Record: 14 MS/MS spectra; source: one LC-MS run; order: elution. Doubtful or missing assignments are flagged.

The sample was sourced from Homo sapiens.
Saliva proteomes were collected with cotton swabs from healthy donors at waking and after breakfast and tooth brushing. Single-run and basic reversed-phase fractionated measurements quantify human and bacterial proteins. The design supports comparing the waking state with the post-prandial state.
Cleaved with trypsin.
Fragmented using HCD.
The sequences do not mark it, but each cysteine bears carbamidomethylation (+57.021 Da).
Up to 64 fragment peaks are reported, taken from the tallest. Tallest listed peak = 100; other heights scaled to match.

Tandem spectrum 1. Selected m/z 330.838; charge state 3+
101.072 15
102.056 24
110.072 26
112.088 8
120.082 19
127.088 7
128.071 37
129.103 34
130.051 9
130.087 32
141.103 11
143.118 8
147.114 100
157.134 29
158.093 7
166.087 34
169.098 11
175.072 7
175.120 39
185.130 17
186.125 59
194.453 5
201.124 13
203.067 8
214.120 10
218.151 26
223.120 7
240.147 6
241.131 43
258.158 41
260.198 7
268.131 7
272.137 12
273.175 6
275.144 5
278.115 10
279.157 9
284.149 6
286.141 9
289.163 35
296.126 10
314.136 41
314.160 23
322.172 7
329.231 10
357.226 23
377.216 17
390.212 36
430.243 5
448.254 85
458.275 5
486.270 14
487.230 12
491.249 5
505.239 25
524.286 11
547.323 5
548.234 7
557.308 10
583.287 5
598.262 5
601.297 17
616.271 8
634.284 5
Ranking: {"TRVEDTNR": "99%"}
Labelled peaks: 241.131 b2-NH3+ | 258.158 b2+ | 175.120 y1+ | 390.212 y3+ | 289.163 y2+ | 505.239 y4+ | 102.056 imm E | 357.226 b3+ | 601.297 b5+ | 486.270 b4+ | 487.230 y4-H2O+ | 272.137 y2-NH3+ | 329.231 a3+ | 616.271 y5-H2O+ | 112.088 imm R-NH3 | 158.093 y1-NH3+ | 240.147 b2-H2O+ | 583.287 b5-H2O+ | 634.284 y5+ | 458.275 a4+

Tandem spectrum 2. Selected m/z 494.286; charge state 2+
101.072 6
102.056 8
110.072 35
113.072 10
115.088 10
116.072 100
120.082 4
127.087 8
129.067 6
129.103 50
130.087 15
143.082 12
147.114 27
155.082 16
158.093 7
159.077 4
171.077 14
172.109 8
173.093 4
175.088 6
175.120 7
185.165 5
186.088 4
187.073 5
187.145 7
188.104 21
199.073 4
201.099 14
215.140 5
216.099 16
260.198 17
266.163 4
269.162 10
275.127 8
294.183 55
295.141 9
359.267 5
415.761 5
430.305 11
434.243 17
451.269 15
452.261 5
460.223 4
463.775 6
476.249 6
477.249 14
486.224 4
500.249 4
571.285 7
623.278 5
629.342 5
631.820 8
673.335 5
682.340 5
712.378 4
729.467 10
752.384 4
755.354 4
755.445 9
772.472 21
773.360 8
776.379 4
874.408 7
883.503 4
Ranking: {"NTGQ(deam)RAVLK": "90%", "NTGQR(cit)AVLK": "10%"}
The doubt is over which residue is modified.
Labelled peaks, taking the likeliest candidate: 129.103 y1-H2O+ | 147.114 y1+ | 188.104 a2+ | 772.472 y7+ | 260.198 y2+ | 216.099 b2+ | 130.087 y1-NH3+ | 430.305 y4+ | 755.445 y7-NH3+ | 359.267 y3+ | 199.073 b2-NH3+

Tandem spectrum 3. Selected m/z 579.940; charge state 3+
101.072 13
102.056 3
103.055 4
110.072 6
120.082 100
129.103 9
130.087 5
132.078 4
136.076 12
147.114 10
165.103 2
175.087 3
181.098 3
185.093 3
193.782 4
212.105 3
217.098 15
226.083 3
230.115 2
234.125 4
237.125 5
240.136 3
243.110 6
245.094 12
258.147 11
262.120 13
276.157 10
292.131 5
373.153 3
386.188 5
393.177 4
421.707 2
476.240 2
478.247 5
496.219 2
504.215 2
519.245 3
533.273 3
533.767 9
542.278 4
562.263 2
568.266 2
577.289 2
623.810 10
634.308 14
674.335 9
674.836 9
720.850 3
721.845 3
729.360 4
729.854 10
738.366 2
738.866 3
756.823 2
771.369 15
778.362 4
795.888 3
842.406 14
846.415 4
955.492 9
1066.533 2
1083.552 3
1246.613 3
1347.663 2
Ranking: {"FNQ(deam)TYQLAHGTAEEK": "70%", "FNQTYQLAHGTAEEK selected as M+1": "20%"}
The extra dalton could be deamidation or an isotope peak.
Labelled peaks, taking the likeliest candidate: 120.082 imm F | 771.369 y7+ | 842.406 y8+ | 634.308 y6+ | 262.120 b2+ | 101.072 imm Q | 245.094 b2-NH3+ | 136.076 imm Y | 258.147 y2-H2O+ | 729.854 y13-H2O++ | 276.157 y2+ | 147.114 y1+ | 623.810 y11++ | 674.836 y12++ isotope | 674.335 y12++ | 955.492 y9+ | 129.103 y1-H2O+ | 533.767 y10-NH3++ | 110.072 imm H | 478.247 y9++ | 130.087 y1-NH3+ | 292.131 int YQ | 386.188 y7++ | 542.278 y10++ | 393.177 int TYQ | 234.125 a2+ | 1083.552 y10+ | 1246.613 y11+ | 533.273 y10-H2O++ | 102.056 imm E | 373.153 b3-H2O+ | 212.105 int GTA-H2O | 476.240 y4+ | 421.707 y8++ | 577.289 y5+ | 230.115 int GTA | 1347.663 y12+ | 1066.533 y10-NH3+

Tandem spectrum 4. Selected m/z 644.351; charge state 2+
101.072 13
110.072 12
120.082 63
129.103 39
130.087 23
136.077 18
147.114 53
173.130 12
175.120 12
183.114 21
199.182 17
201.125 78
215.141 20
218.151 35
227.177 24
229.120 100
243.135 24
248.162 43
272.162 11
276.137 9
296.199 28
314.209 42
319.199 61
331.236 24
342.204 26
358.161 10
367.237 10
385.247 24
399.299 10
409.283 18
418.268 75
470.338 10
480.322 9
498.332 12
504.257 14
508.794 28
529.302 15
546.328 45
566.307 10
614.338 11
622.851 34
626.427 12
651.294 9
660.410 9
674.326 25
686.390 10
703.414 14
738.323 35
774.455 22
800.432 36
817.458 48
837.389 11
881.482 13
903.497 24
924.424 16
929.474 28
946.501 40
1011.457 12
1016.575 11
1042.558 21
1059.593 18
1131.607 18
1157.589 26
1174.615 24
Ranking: {"IDLENR(cit)QVATK": "99%"}
Labelled peaks: 229.120 b2+ | 201.125 a2+ | 418.268 y4+ | 319.199 y3+ | 147.114 y1+ | 817.458 y7+ | 546.328 y5+ | 248.162 y2+ | 314.209 a3+ | 946.501 y8+ | 129.103 y1-H2O+ | 800.432 y7-NH3+ | 929.474 y8-NH3+ | 1157.589 y10-NH3+ | 342.204 b3+ | 243.135 int LE | 1174.615 y10+ | 130.087 y1-NH3+ | 1042.558 y9-NH3+ | 215.141 int LE-CO | 1059.593 y9+ | 529.302 y5-NH3+ | 703.414 y6+ | 101.072 imm Q | 272.162 int VAT | 358.161 int DLE | 686.390 y6-NH3+

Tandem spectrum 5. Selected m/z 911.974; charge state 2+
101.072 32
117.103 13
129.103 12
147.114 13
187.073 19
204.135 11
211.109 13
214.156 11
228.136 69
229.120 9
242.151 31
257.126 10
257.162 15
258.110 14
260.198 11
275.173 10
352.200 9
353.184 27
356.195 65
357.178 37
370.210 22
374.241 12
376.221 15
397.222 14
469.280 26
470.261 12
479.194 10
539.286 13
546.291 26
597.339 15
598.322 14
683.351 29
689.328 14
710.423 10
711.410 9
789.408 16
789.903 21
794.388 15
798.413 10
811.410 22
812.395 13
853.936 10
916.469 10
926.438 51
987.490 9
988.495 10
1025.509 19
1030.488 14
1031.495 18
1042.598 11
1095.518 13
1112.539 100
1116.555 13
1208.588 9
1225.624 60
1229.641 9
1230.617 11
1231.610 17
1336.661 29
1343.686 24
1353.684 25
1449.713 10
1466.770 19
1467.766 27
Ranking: {"VQQ(deam)LQISVDQHGDNLK": "98%"}
Labelled peaks: 1112.539 y10+ | 228.136 b2+ | 1225.624 y11+ | 926.438 y8+ | 357.178 b3+ | 101.072 imm Q | 242.151 int LQ | 683.351 y6+ | 1336.661 y12-NH3+ | 1467.766 y13+ isotope | 546.291 y5+ | 1353.684 y12+ | 811.410 y7+ | 789.903 y14-NH3++ | 1466.770 y13+ | 1025.509 y9+ | 789.408 y14-H2O++ | 794.388 y7-NH3+ | 598.322 b5+ | 211.109 b2-NH3+ | 1095.518 y10-NH3+ | 147.114 y1+ | 129.103 y1-H2O+ | 374.241 y3+ | 470.261 b4+ | 260.198 y2+ | 214.156 int LQ-CO | 1449.713 b13+ | 798.413 y14++ | 711.410 b6+ | 1208.588 y11-NH3+
Looks chimeric with: GEADAM(ox)SLDGGYVYTAGK, charge 2, m/z 910.91; its peaks: 187.073 b2+ | 204.135 y2+ | 258.110 b3+ | 275.173 y3+ | 376.221 y4+ | 539.286 y5+ | 1030.488 y10+

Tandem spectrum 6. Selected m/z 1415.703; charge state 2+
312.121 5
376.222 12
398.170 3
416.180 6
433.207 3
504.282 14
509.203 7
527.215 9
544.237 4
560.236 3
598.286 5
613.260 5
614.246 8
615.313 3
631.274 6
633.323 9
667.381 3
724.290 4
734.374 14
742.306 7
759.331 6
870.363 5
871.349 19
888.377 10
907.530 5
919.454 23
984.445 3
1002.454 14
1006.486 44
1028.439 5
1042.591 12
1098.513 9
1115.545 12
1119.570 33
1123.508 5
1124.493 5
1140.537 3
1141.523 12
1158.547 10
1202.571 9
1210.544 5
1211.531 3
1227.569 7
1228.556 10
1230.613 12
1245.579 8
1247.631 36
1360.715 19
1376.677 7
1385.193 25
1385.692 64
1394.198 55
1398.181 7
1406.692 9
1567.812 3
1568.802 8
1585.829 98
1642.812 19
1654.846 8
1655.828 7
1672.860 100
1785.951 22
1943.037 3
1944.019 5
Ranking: {"QAESQSQER(cit)ISPQIQLSGQTEQTQK": "99%"}
Labelled peaks: 1672.860 y15+ | 1585.829 y14+ | 1006.486 y9+ | 1247.631 y11+ | 1119.570 y10+ | 919.454 y8+ | 1785.951 y16+ | 1360.715 y12+ | 871.349 b8-NH3+ | 734.374 y6+ | 504.282 y4+ | 1230.613 y11-NH3+ | 1141.523 b10-NH3+ | 376.222 y3+ | 1158.547 b10+ | 1228.556 b11-NH3+ | 888.377 b8+ | 633.323 y5+ | 1406.692 prec-H2O++ | 527.215 b5-NH3+ | 614.246 b6-NH3+ | 1654.846 y15-H2O+ | 1245.579 b11+ | 1568.802 y14-NH3+ | 1655.828 y15-NH3+ | 742.306 b7-NH3+ | 1227.569 b11-H2O+ | 759.331 b7+ | 631.274 b6+ | 416.180 b4+ | 312.121 b3-NH3+ | 870.363 b8-H2O+ | 1028.439 b9-NH3+ | 613.260 b6-H2O+ | 544.237 b5+ | 667.381 int PQIQLS | 398.170 b4-H2O+ | 1943.037 y17+ | 615.313 y5-H2O+ | 1567.812 y14-H2O+ | 1140.537 b10-H2O+

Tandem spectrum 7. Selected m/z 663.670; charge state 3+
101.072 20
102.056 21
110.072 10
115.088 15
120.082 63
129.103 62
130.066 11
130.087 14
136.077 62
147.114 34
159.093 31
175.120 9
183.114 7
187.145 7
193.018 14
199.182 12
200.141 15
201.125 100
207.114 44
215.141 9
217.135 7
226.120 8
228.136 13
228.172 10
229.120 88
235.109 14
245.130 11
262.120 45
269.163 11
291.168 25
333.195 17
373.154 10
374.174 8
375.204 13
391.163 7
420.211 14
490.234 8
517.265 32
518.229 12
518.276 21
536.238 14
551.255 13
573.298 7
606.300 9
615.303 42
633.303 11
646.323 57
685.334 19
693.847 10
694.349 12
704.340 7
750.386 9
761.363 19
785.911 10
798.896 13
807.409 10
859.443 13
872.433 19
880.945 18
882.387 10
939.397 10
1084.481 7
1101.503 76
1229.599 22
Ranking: {"VEFNIR(cit)KPNEGADGQWK": "98%"}
Labelled peaks: 201.125 a2+ | 229.120 b2+ | 1101.503 y10+ | 120.082 imm F | 129.103 y1-H2O+ | 262.120 int FN | 615.303 y11++ | 147.114 y1+ | 159.093 imm W | 1229.599 y11+ | 518.276 y4+ | 102.056 imm E | 101.072 imm Q | 761.363 y7+ | 872.433 y15-NH3++ | 685.334 y12-NH3++ | 880.945 y15++ | 333.195 y2+ | 200.141 int NI-CO | 130.087 y1-NH3+ | 228.136 int NI | 551.255 y10++ | 798.896 y14-NH3++ | 375.204 int FNI | 694.349 y12++ isotope | 633.303 y5+ | 693.847 y12++ | 807.409 y14++ | 373.154 int EFN-H2O | 750.386 y13++ | 490.234 b4+ | 391.163 int EFN | 1084.481 y10-NH3+ | 704.340 y6+

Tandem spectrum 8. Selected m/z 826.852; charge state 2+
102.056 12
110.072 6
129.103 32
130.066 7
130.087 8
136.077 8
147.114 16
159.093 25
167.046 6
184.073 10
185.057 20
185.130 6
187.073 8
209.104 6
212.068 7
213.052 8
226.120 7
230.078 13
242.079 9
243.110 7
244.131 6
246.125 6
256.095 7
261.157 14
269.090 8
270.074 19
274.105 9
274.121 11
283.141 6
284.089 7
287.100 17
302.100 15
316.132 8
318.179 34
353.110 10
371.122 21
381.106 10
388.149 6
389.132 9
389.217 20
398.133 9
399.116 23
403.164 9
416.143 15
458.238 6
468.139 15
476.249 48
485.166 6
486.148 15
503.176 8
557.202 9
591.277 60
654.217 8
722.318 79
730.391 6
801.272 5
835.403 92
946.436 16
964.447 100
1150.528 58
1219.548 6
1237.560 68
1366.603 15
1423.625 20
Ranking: {"NN(deam)GESWELMDSAGNK": "98%"}
Labelled peaks: 964.447 y9+ | 835.403 y8+ | 722.318 y7+ | 1237.560 y11+ | 591.277 y6+ | 1150.528 y10+ | 476.249 y5+ | 318.179 y3+ | 129.103 y1-H2O+ | 159.093 imm W | 399.116 b4-NH3+ | 389.217 y4+ | 1423.625 y13+ | 270.074 b3-NH3+ | 287.100 b3+ | 147.114 y1+ | 946.436 y9-H2O+ | 302.100 int N(deam)GE | 486.148 b5-NH3+ | 1366.603 y12+ | 416.143 b4+ | 261.157 y2+ | 230.078 b2+ | 102.056 imm E | 274.121 int SW | 389.132 int N(deam)GES | 274.105 int GES | 398.133 b4-H2O+ | 403.164 int ESW | 187.073 int GE | 316.132 int WE | 213.052 b2-NH3+ | 130.087 y1-NH3+ | 269.090 b3-H2O+ | 503.176 b5+ | 284.089 int N(deam)GE-H2O | 256.095 int GES-H2O | 212.068 b2-H2O+ | 243.110 int AGN | 485.166 b5-H2O+ | 458.238 y5-H2O+ | 388.149 a4+ | 246.125 int SW-CO | 244.131 y2-NH3+ | 1219.548 y11-H2O+ | 801.272 b7-NH3+

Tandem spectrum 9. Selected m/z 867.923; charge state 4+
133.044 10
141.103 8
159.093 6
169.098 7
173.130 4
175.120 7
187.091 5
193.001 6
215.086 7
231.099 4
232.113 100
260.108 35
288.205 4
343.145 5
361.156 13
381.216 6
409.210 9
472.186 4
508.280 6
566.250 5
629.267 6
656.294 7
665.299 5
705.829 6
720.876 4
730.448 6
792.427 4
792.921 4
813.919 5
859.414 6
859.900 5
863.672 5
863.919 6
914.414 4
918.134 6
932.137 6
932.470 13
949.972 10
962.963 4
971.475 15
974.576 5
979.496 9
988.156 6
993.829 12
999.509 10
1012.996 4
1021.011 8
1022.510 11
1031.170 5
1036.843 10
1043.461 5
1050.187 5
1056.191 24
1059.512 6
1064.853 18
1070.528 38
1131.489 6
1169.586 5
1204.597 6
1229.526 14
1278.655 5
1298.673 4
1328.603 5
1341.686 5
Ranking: {"CVTEGQGDRQPTVVGEEWVDDHSR(cit)ETVILR": "99%"}
Labelled peaks: 232.113 a2+ | 260.108 b2+ | 971.475 y16++ | 361.156 b3+ | 932.470 y24+++ isotope | 993.829 y26+++ | 1036.843 y27+++ | 133.044 a1+ | 1021.011 y17++ | 175.120 y1+ | 656.294 b12-H2O++ | 730.448 y6+ | 863.919 prec-NH3++++ isotope | 932.137 y24+++ | 705.829 b13-H2O++ | 159.093 imm W | 1131.489 b10+ | 813.919 y13++ | 974.576 y8+ | 343.145 b3-H2O+ | 1341.686 y11+ | 863.672 prec-NH3++++ | 1169.586 y20++ | 665.299 b12++ | 566.250 b10++ | 288.205 y2+ | 472.186 b4-H2O+ | 720.876 y12++ | 962.963 y16-NH3++ | 231.099 int TE

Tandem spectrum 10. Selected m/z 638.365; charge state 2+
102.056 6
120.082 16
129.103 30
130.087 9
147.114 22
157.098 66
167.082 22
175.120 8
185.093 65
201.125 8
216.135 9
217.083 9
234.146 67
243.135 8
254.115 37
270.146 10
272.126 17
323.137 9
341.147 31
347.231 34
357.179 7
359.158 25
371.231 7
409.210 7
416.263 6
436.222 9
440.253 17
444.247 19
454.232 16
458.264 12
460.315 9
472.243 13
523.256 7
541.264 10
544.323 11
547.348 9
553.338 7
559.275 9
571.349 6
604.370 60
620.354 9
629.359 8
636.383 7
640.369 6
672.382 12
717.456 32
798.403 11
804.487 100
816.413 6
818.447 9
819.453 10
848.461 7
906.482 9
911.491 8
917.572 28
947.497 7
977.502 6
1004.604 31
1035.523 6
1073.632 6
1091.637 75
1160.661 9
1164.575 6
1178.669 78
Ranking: {"PSSSLSIGSIISK": "99%"}
Labelled peaks: 804.487 y8+ | 1178.669 y12+ | 1091.637 y11+ | 234.146 y2+ | 157.098 a2+ | 185.093 b2+ | 604.370 y6+ | 254.115 b3-H2O+ | 347.231 y3+ | 717.456 y7+ | 341.147 b4-H2O+ | 1004.604 y10+ | 129.103 y1-H2O+ | 917.572 y9+ | 359.158 b4+ | 167.082 b2-H2O+ | 147.114 y1+ | 444.247 a5+ | 272.126 b3+ | 454.232 b5-H2O+ | 472.243 b5+ | 798.403 b9-H2O+ | 541.264 b6-H2O+ | 1160.661 y12-H2O+ | 559.275 b6+ | 547.348 y5+ | 130.087 y1-NH3+ | 460.315 y4+ | 216.135 y2-H2O+ | 629.359 prec-H2O++ | 911.491 b10-H2O+ | 201.125 int SL | 371.231 int LSIG | 816.413 b9+ | 1073.632 y11-H2O+

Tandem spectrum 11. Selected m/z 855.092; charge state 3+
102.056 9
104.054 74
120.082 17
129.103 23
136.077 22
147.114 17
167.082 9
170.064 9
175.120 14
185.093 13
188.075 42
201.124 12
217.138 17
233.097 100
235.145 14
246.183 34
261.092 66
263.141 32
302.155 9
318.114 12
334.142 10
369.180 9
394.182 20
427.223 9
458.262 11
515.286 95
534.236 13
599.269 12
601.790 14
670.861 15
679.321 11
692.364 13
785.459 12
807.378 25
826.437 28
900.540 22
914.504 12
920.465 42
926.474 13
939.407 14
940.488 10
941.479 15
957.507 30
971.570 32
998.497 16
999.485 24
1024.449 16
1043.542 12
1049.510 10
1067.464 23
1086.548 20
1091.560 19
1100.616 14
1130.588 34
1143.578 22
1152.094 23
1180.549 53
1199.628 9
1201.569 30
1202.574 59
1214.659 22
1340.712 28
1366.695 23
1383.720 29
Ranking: {"MEGGGAEVHAQLPSLEGDLR(cit)GPDVK": "99%"}
Labelled peaks: 233.097 a2+ | 515.286 y5+ | 104.054 imm M | 261.092 b2+ | 1180.549 b12+ | 246.183 y2+ | 957.507 y9+ | 1383.720 y13+ | 129.103 y1-H2O+ | 1067.464 b11+ | 1366.695 y13-NH3+ | 1152.094 y23++ | 1143.578 y23-NH3++ | 1086.548 y10+ | 147.114 y1+ | 939.407 b10+ | 692.364 y13++ | 534.236 b11++ | 185.093 int PS | 201.124 int SL | 785.459 y7+ | 599.269 int PSLEGD | 318.114 b3+ | 458.262 y4+ | 940.488 y9-NH3+ | 167.082 int PS-H2O | 427.223 int PSLE | 102.056 imm E | 1199.628 y11+ | 369.180 int GPDV

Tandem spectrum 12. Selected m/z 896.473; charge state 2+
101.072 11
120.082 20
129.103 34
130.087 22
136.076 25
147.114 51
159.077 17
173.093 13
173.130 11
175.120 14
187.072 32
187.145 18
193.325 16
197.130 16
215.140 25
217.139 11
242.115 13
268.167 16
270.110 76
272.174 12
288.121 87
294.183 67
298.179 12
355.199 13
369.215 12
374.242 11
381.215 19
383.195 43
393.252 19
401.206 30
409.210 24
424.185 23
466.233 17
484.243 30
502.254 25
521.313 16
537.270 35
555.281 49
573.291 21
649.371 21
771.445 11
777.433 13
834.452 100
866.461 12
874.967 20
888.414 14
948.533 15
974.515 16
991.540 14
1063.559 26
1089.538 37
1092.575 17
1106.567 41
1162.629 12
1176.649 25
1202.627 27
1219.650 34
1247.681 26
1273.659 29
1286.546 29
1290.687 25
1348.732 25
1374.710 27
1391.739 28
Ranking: {"DATLTALDR(cit)GQQQVFK": "99%"}
Labelled peaks: 834.452 y7+ | 288.121 b3+ | 270.110 b3-H2O+ | 294.183 y2+ | 147.114 y1+ | 555.281 b6-H2O+ | 383.195 b4-H2O+ | 1106.567 y9+ | 1089.538 y9-NH3+ | 129.103 y1-H2O+ | 1219.650 y10+ | 187.072 b2+ | 401.206 b4+ | 484.243 b5-H2O+ | 1273.659 y11-NH3+ | 1391.739 y12+ | 1202.627 y10-NH3+ | 1374.710 y12-NH3+ | 215.140 int TL | 1290.687 y11+ | 502.254 b5+ | 130.087 y1-NH3+ | 573.291 b6+ | 649.371 y5+ | 120.082 imm F | 393.252 y3+ | 187.145 int TL-CO | 159.077 a2+ | 974.515 y8-NH3+ | 197.130 int TL-H2O | 521.313 y4+ | 991.540 y8+ | 173.093 int AT | 777.433 y6+ | 101.072 imm Q

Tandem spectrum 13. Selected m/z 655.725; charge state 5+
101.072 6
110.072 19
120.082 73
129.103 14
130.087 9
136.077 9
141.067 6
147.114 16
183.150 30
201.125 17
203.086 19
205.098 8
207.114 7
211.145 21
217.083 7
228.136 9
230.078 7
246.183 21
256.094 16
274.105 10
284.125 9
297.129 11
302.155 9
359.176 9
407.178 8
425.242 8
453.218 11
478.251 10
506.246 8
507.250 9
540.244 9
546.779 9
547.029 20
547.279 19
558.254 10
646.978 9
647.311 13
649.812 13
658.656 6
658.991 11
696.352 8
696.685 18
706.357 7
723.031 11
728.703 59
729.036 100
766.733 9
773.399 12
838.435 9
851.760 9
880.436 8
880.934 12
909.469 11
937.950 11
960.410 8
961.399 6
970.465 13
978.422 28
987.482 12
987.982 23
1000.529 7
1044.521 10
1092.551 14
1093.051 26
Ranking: {"LNN(deam)QSFGTDLPLVDHQVEEHNIFHNEVK": "50%", "LNNQ(deam)SFGTDLPLVDHQVEEHNIFHNEVK": "35%", "LN(deam)NQSFGTDLPLVDHQVEEHNIFHNEVK": "5%"}
The doubt is over which residue is modified.
Labelled peaks, taking the likeliest candidate: 729.036 y18+++ isotope | 120.082 imm F | 728.703 y18+++ | 978.422 b9+ | 1093.051 y18++ isotope | 987.982 y16++ isotope | 246.183 y2+ | 110.072 imm H | 696.685 y17+++ isotope | 256.094 int GTD-H2O | 147.114 y1+ | 1092.551 y18++ | 129.103 y1-H2O+ | 880.934 y14++ isotope | 987.482 y16++ | 773.399 y6+ | 937.950 y15++ | 658.991 y16+++ isotope | 274.105 int GTD | 558.254 b5+ | 130.087 y1-NH3+ | 540.244 b5-H2O+ | 228.136 b2+ | 425.242 int PLVD | 880.436 y14++ | 696.352 y17+++ | 960.410 b9-H2O+ | 1000.529 y8+ | 658.656 y16+++ | 961.399 b9-NH3+ | 101.072 imm Q

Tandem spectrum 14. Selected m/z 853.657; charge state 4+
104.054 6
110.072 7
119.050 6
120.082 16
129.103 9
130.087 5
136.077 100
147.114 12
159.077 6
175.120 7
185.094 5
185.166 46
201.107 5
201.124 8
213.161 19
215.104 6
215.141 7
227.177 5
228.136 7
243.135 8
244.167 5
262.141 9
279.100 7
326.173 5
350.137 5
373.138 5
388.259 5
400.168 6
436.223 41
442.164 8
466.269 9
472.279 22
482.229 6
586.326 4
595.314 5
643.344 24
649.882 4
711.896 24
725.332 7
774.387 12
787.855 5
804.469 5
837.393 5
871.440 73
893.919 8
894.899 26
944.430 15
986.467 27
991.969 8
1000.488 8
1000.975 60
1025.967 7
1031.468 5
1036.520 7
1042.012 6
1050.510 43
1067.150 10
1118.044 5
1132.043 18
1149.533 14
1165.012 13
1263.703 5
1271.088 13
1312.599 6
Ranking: {"VITNFNSAHDTDRN(deam)LSVDVYYDPMGNPLDK": "30%", "VITN(deam)FNSAHDTDRNLSVDVYYDPMGNPLDK": "30%", "VITNFN(deam)SAHDTDRNLSVDVYYDPMGNPLDK": "30%"}
The doubt is over which residue is modified.
Labelled peaks, taking the likeliest candidate: 136.077 imm Y | 871.440 y8+ | 1000.975 b18++ | 185.166 a2+ | 1050.510 b19++ | 436.223 y8++ | 986.467 y9+ | 643.344 y6+ | 472.279 y4+ | 213.161 b2+ | 1132.043 b20++ | 120.082 imm F | 1149.533 y10+ | 1271.088 b22++ | 774.387 y7+ | 147.114 y1+ | 1067.150 y28+++ | 129.103 y1-H2O+ | 262.141 y2+ | 893.919 b16++ | 442.164 int YYD | 201.124 int LS | 991.969 b18-H2O++ | 215.141 int IT | 110.072 imm H | 279.100 int YD | 104.054 imm M | 1312.599 y11+ | 159.077 int SA | 400.168 int PMGN | 215.104 int VD | 130.087 y1-NH3+ | 326.173 int PLD | 586.326 y5+